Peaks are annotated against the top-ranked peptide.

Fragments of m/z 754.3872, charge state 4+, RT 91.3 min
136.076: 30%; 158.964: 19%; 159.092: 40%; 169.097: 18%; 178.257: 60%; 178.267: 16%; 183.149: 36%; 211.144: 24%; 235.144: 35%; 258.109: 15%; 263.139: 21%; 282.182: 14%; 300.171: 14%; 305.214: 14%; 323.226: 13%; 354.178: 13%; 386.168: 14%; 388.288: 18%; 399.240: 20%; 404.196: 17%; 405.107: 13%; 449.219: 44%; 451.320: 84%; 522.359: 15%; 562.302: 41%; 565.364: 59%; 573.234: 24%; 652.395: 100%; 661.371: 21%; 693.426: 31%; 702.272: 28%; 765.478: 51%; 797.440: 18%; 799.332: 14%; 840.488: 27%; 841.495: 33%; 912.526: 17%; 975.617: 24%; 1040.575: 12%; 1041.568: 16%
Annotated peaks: 451.320 is y1 +K(tmtpro) | 565.364 is y2 +N | 652.395 is y3 +S | 765.478 is y4 +L | 975.617 is y6 +PI | 263.139 is b2 +YV | 449.219 is b3 +W | 562.302 is b4 +L | 661.371 is b5 +V | 235.144 is a2 | 183.149 is int PL-CO | 211.144 is int PL | 258.109 is int EQ | 300.171 is int WL | 386.168 is int QEQ | 399.240 is int VWL | 405.107 is int C(cam)DE | 573.234 is int PLSC(cam)D | 702.272 is int PLSC(cam)DE | 136.076 is Y immonium | 159.092 is W immonium | 305.214 is whole tag
Leading candidate: YVWLVYEQEQPLSC(cam)DEPILSNK(tmtpro)
Match probability: 90%
Monoisotopic mass: 3013.5068 Da
Cleavages seen: 9 of 21
Taxon: Mus musculus
Residues the ladder does not order: Y1-V2, Y6-E16, P17-I18

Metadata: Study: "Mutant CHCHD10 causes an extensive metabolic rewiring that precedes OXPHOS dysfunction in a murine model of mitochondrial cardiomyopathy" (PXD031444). Source organism: Mus musculus. Sample details: material: heart. Protease used: trypsin. Note that the data were acquired on Orbitrap Fusion Lumos with HCD fragmentation.